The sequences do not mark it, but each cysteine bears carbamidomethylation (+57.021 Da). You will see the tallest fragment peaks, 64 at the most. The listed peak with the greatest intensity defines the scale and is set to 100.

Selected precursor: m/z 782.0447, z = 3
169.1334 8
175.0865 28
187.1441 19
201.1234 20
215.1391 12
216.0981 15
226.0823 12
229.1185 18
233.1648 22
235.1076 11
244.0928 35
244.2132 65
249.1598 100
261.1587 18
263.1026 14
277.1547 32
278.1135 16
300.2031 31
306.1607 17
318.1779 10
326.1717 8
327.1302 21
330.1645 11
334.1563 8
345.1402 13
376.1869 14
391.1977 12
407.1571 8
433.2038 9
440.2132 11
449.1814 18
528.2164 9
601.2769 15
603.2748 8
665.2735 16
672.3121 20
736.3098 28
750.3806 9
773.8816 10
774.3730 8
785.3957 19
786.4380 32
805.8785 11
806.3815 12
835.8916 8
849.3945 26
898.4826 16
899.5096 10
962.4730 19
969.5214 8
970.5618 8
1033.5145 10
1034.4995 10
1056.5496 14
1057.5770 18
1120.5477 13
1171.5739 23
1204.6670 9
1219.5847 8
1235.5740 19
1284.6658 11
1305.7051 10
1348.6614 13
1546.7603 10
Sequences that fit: {"LYNETIDFLDSAIIAHM[Oxidation]SM[Oxidation]K": "secure"}
Modified residues: oxidation on M17 and oxidation on M19; Chemical formula: C103H162N24O34S2; Precursor error: -0.2 ppm; Bond coverage: 12 of 19; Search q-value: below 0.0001; From protein: Gamma-soluble NSF attachment protein (EHI_136210, C4M2A1); Position in protein: 169-188; Measured neutral mass: 2343.112 Da; Stretches of unproven order: L1-Y2, E4-I6, M17-K20
Annotated peaks: y(4) = 528.2164 | y(5) +H = 665.2735 | y(6) +A = 736.3098 | y(8) +II = 962.4730 | y(9) +A = 1033.5145 | y(10) +S = 1120.5477 | y(11) +D = 1235.5740 | y(12) +L = 1348.6614 | y(14)^2 +DF = 805.8785 | y(18)^2 = 1034.4995 | b(2) +LY = 277.1547 | b(3) +N = 391.1977 | b(7) = 849.3945 | y(5)-CH4SO = 601.2769 | y(6)-CH4SO = 672.3121 | y(7)-CH4SO = 785.3957 | y(8)-CH4SO = 898.4826 | y(9)-CH4SO = 969.5214 | y(10)-CH4SO = 1056.5496 | y(11)-CH4SO = 1171.5739 | y(12)-CH4SO = 1284.6658 | y(14)-CH4SO = 1546.7603 | y(14)-CH4SO^2 = 773.8816 | b(5)-H2O = 603.2748 | a(2) = 249.1598 | internal-NET-H2O = 327.1302 | internal-TID = 330.1645 | internal-NET = 345.1402 | internal-IDF = 376.1869 | internal-YNE = 407.1571 | y(14)^2 13C = 806.3815

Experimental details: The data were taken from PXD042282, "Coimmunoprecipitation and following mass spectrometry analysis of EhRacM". Sample from Entamoeba histolytica HM-1:IMSS. The proteins underwent trypsin digestion. MS/MS acquired on Orbitrap Fusion Lumos.